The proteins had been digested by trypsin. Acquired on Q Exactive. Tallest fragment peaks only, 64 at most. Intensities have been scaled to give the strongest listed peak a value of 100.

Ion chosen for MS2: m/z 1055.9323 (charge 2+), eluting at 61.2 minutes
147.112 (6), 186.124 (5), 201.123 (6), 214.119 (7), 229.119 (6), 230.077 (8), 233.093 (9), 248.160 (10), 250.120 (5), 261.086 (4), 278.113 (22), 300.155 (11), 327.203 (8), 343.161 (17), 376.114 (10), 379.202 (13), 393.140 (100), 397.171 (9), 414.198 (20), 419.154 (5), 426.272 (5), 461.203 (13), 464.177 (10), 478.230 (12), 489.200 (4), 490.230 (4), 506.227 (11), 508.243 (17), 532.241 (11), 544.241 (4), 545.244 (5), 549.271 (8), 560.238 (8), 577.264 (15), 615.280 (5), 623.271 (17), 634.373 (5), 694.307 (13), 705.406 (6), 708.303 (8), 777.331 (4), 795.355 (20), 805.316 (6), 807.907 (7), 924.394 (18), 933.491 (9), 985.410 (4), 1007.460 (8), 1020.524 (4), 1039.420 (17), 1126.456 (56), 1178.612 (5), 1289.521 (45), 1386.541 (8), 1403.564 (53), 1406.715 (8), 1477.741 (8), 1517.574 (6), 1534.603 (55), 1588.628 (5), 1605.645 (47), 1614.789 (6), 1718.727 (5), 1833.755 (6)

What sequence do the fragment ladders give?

Precursor m/z 1055.9323 at 2+ works out to 2109.850 Da neutral mass.

Reading the y ions from the C-terminus, with water plus a proton (19.018) as the start:
y1 147.112: +128.094 = K
y2 248.160: +101.048 = T
y3 379.202: +131.042 = M
y4 508.243: +129.041 = E
y5 623.271: +115.028 = D
y6 694.307: +71.036 = A
y7 795.355: +101.048 = T
y8 924.394: +129.039 = E
y9 1039.420: +115.026 = D
y10 1126.456: +87.036 = S
y11 1289.521: +163.065 = Y
y12 1403.564: +114.043 = N
y13 1534.603: +131.039 = M
y14 1605.645: +71.042 = A
y15 1718.727: +113.082 = L/I
y16 1833.755: +115.028 = D
Gap between the last y ion and the whole peptide (MH+): 277.10 = possibly N + Y

b series, N-terminal end first, starting from the mass of a proton (1.007):
b2 278.113: +277.106 = possibly N + Y
b3 393.140: +115.027 = D
b4 506.227: +113.087 = L/I
b5 577.264: +71.037 = A
b6 708.303: +131.039 = M
b8 985.410: +277.107 = possibly N + Y

These singly charged ions give only part of the sequence: [gap 277.106]DLAMNYSDETADEMTK. I and L are not distinguished.

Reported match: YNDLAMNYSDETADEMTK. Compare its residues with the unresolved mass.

277.106: YN, 277.106 by calculation
The peptide's calculated mass is 2109.851 Da.

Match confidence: 99%
Labelled peaks: [(147.112, "y1"), (201.123, "int(DL-CO)"), (229.119, "int(DL)"), (230.077, "int(ND)"), (248.160, "y2"), (250.120, "a2"), (261.086, "b2-NH3"), (278.113, "b2"), (300.155, "int(DLA)"), (343.161, "int(NDL)"), (376.114, "b3-NH3"), (379.202, "y3"), (393.140, "b3"), (414.198, "int(NDLA)"), (478.230, "a4"), (489.200, "b4-NH3"), (490.230, "y4-H2O"), (506.227, "b4"), (508.243, "y4"), (549.271, "a5"), (560.238, "b5-NH3"), (577.264, "b5"), (623.271, "y5"), (694.307, "y6"), (708.303, "b6"), (795.355, "y7"), (805.316, "b7-NH3"), (924.394, "y8"), (985.410, "b8"), (1039.420, "y9"), (1126.456, "y10"), (1289.521, "y11"), (1386.541, "y12-NH3"), (1403.564, "y12"), (1517.574, "y13-NH3"), (1534.603, "y13"), (1588.628, "y14-NH3"), (1605.645, "y14"), (1718.727, "y15"), (1833.755, "y16")]
Probable second peptide in the scan: NVIVAHAGDTLSPSLTSSVDK, 2+, precursor 1056.05. Ions: b2 214.119, b3 327.203, b4 426.272, b7 705.406, y9 933.491, y10 1020.524, b12 1178.612, y15 1477.741, y16 1614.789